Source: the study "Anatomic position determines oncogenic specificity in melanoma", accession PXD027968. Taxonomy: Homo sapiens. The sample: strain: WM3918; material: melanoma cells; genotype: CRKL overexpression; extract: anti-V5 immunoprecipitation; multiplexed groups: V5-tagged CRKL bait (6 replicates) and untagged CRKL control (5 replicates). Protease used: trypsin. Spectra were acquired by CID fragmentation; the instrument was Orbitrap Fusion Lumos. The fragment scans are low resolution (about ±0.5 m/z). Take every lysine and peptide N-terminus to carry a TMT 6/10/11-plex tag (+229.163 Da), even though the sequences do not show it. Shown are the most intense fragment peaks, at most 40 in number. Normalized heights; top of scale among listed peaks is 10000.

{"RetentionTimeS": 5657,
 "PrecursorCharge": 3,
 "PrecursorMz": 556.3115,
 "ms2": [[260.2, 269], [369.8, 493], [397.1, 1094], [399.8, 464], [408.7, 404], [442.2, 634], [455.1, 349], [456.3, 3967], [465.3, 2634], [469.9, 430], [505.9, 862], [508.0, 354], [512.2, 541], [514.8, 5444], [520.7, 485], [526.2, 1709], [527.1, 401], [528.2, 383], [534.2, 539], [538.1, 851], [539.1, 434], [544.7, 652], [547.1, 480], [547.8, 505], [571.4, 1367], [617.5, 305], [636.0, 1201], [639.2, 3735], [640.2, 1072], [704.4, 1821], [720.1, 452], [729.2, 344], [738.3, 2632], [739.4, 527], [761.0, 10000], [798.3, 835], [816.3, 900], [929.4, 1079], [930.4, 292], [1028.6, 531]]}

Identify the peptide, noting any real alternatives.
GLDVDSLVIEHIQ - very strong

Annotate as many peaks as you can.
  397.1 y3
  526.2 y4
  639.2 y5
  738.3 y6
  369.8 y6++
  469.9 y8++
  729.2 b5
  816.3 b6
  408.7 b6++
  929.4 b7
  465.3 b7++
  1028.6 b8
  514.8 b8++
  571.4 b9++
  636.0 b10++
  704.4 b11++
  761.0 b12++
  508.0 y4-H2O
  798.3 b6-H2O
  456.3 b7-H2O++
  505.9 b8-H2O++
  640.2 y5 iso1
  739.4 y6 iso1
  930.4 b7 iso1

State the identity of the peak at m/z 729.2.
The peak at m/z 729.2 comes from b5, that is, the first 5 residues (GLDVD), charge 1+.